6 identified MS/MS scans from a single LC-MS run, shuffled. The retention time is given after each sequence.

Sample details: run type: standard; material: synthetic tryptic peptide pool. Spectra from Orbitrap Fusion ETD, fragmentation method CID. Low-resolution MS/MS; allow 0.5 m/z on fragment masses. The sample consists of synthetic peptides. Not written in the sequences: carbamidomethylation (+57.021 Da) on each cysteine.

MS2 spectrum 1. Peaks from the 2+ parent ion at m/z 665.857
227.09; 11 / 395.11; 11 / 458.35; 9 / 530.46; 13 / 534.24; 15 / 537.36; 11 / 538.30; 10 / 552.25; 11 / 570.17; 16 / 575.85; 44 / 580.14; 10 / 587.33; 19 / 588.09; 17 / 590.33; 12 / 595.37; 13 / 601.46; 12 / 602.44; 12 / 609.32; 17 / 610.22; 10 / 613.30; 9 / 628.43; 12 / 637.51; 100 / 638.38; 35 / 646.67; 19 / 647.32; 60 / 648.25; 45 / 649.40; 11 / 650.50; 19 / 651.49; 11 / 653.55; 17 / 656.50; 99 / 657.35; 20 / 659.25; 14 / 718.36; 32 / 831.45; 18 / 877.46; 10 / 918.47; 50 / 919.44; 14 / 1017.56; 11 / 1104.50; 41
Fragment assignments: 458.35 = y4; 587.33 = y5 +E; 718.36 = y6 +M; 831.45 = y7 +L; 918.47 = y8 +S; 1017.56 = y9 +V; 1104.50 = y10 +S; 227.09 = b2 +PE; 613.30 = b6; 395.11 = b4-H2O; 595.37 = b6-H2O; 656.50 = precursor-H2O²⁺; 919.44 = y8 M+1
Suggested sequence: PESVSLMEVLAR
Conf.: confident
Eluted at 46.7 min

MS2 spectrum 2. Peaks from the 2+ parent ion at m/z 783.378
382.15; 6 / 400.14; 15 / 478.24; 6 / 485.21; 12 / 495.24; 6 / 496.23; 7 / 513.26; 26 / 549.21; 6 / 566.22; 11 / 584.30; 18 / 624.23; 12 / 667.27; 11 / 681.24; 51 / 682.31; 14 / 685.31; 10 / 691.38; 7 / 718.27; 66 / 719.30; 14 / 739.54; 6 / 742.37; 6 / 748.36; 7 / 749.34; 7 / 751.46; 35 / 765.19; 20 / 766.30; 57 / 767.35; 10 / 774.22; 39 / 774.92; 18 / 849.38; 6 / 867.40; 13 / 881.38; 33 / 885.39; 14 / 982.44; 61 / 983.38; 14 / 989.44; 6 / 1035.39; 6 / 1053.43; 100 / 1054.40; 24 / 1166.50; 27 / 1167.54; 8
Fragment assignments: 624.23 = y5; 681.24 = y6 +G; 881.38 = y8 +VT; 982.44 = y9 +T; 1053.43 = y10 +A; 1166.50 = y11 +I; 691.38 = y13²⁺ +SQ; 400.14 = b4; 513.26 = b5 +I; 584.30 = b6 +A; 685.31 = b7 +T; 885.39 = b9 +VT; 765.19 = y7-NH3; 1035.39 = y10-H2O; 382.15 = b4-H2O; 495.24 = b5-H2O; 496.23 = b5-NH3; 566.22 = b6-H2O; 667.27 = b7-H2O; 766.30 = b8-H2O; 867.40 = b9-H2O; 485.21 = a5; 774.22 = precursor-H2O²⁺; 682.31 = y6 M+1; 983.38 = y9 M+1; 1054.40 = y10 M+1; 1167.54 = y11 M+1
Suggested sequence: SPSQIATVTGNM[Oxidation]ESK
Conf.: confident
Eluted at 21.6 min

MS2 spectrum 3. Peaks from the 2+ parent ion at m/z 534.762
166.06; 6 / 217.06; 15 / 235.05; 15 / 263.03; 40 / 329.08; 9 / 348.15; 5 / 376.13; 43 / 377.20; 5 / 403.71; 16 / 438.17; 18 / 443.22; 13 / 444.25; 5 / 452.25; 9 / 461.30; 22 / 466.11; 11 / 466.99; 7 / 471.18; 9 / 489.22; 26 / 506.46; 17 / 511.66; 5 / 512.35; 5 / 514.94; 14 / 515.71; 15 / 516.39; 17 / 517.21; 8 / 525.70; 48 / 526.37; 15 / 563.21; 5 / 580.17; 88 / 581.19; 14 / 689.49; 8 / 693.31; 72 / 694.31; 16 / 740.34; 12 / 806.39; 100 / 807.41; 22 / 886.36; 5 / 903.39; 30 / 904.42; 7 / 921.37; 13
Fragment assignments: 166.06 = y1 +F; 329.08 = y2 +Y; 466.11 = y3 +H; 580.17 = y4 +N; 693.31 = y5 +I; 806.39 = y6 +L; 403.71 = y6²⁺; 921.37 = y7 +D; 263.03 = b2 +FD; 376.13 = b3 +L; 489.22 = b4 +I; 740.34 = b6 +NH; 903.39 = b7 +Y; 563.21 = y4-NH3; 471.18 = b4-H2O; 886.36 = b7-NH3; 235.05 = a2; 348.15 = a3; 452.25 = b7²⁺ or y7-H2O²⁺; 525.70 = precursor-H2O²⁺; 377.20 = b3 M+1; 581.19 = y4 M+1; 694.31 = y5 M+1; 807.41 = y6 M+1
Suggested sequence: FDLINHYF
Conf.: confident
Eluted at 47.4 min

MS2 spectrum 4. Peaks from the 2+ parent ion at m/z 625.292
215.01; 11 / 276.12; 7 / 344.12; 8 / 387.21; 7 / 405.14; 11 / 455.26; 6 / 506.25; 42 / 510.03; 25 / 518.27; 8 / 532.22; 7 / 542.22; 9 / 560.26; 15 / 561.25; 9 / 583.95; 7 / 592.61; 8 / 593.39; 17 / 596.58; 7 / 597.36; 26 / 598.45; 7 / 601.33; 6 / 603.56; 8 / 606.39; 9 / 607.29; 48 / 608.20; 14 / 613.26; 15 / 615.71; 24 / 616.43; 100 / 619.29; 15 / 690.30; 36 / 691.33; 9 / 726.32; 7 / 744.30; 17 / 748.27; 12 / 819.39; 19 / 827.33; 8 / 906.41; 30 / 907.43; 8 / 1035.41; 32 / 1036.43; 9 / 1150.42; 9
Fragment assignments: 276.12 = y2 +EK; 405.14 = y3 +E; 506.25 = y4 +T; 619.29 = y5 +L; 690.30 = y6 +A; 819.39 = y7 +E; 906.41 = y8 +S; 1035.41 = y9 +E; 518.27 = y9²⁺; 1150.42 = y10 +D; 215.01 = b2 +VD; 344.12 = b3 +E; 560.26 = b5 +SE; 744.30 = b7 +AL; 387.21 = y3-H2O; 601.33 = y5-H2O; 542.22 = b5-H2O; 613.26 = b6-H2O; 726.32 = b7-H2O; 827.33 = b8-H2O; 532.22 = a5; 616.43 = precursor-H2O²⁺; 691.33 = y6 M+1; 907.43 = y8 M+1; 1036.43 = y9 M+1
Suggested sequence: VDESEALTEEK
Conf.: confident
Eluted at 21.4 min

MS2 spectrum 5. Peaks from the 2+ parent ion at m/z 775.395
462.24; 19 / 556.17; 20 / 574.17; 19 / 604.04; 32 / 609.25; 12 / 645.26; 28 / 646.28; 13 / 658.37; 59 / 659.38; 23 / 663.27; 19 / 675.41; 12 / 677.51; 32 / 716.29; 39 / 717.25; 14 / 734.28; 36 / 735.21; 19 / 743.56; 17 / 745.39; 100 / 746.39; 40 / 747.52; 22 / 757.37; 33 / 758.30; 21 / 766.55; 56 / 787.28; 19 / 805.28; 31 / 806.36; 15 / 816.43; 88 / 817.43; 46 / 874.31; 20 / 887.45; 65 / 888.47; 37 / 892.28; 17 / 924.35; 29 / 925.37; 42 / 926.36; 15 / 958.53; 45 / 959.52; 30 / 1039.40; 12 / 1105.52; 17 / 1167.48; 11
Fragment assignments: 462.24 = y4; 658.37 = y6 +PV; 745.39 = y7 +S; 816.43 = y8 +A; 887.45 = y9 +A; 958.53 = y10 +A; 1105.52 = y11 +M[Oxidation]; 604.04 = y12²⁺ +T; 663.27 = b6; 734.28 = b7 +A; 805.28 = b8 +A; 892.28 = b9 +S; 574.17 = b5-H2O; 645.26 = b6-H2O; 716.29 = b7-H2O; 787.28 = b8-H2O; 874.31 = b9-H2O; 766.55 = precursor-H2O²⁺; 646.28 = b6-H2O M+1; 659.38 = y6 M+1; 717.25 = b7-H2O M+1; 735.21 = b7 M+1; 746.39 = y7 M+1; 806.36 = b8 M+1; 817.43 = y8 M+1; 888.47 = y9 M+1; 959.52 = y10 M+1
Suggested sequence: EDVTM[Oxidation]AAASPVTLTK
Conf.: confident
Eluted at 30.7 min

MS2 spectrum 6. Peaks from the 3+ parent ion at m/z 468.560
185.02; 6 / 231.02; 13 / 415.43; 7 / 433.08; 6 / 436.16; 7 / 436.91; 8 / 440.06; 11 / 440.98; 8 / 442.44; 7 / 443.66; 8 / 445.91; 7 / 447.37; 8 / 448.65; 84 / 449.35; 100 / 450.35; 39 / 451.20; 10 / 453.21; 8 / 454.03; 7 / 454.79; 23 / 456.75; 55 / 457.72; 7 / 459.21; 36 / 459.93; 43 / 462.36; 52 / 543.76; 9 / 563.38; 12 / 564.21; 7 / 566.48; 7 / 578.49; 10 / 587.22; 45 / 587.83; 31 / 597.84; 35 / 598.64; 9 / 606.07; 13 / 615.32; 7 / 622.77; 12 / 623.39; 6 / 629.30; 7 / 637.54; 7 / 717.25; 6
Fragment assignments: 615.32 = y5; 543.76 = y10²⁺; 587.22 = y11²⁺ +S; 231.02 = b2 +DD; 459.93 = b9²⁺; 629.30 = b12²⁺ +EPL; 578.49 = y11-H2O²⁺
Suggested sequence: DDSGKASQEEPLK
Conf.: confident
Eluted at 14.8 min